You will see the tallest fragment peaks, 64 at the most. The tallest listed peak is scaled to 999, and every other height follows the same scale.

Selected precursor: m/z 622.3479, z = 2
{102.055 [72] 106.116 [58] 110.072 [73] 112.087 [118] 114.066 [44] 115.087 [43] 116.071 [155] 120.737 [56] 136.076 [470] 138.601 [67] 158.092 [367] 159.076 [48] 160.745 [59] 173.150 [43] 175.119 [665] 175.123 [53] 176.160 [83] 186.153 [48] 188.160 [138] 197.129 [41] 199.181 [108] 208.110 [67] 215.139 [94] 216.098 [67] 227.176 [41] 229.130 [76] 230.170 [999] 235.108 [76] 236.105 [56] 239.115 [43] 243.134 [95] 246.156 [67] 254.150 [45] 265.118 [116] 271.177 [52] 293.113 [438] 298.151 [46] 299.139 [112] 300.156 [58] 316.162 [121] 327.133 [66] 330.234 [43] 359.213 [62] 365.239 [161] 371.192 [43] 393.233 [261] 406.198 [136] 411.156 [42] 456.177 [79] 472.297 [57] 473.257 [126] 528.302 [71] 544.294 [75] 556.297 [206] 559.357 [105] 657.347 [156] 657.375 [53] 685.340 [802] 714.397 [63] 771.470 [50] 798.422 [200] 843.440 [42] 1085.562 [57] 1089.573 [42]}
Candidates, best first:
  (tmt)-YYELISAR, almost certain, 99%
Mods: a TMT 6/10/11-plex tag on the N-terminus
Chemical formula: C55[13C]4H91N12[15N]O16
Calculated monoisotopic mass: 1242.6811 Da
Precursor error: +0.1 ppm
Explained intensity: 71%
Marked peaks: y1 at 175.119 | y2 at 246.156 | y5 at 559.357 | b1 at 393.233 | b2 at 556.297 | b3 at 685.340 | b4 at 798.422 | y1-NH3 at 158.092 | y2-NH3 at 229.130 | y3-NH3 at 316.162 | y5-H2O 2+ at 271.177 | a1 at 365.239 | a2 at 528.302 | a3 at 657.347 | internal SA at 159.076 | internal LI-CO at 199.181 | internal EL-CO at 215.139 | internal LI at 227.176 | internal EL at 243.134 | internal YE-CO at 265.118 | internal YE at 293.113 | internal YEL at 406.198 | E immonium at 102.055 | R-NH3 immonium at 112.087 | Y immonium at 136.076 | cleaved tag at 230.170

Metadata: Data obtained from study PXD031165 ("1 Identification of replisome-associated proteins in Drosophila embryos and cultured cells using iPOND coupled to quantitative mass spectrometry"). Source species: Drosophila melanogaster. Experimental condition: material: whole embryos; time: 3-5 h after egg laying (post-MZT); extract: iPOND streptavidin pull-down of EdU-labelled nascent chromatin; multiplexed conditions: EdU pulse and thymidine chase replicates. Peptides were produced with trypsin as the protease. Method used for fragmentation: HCD.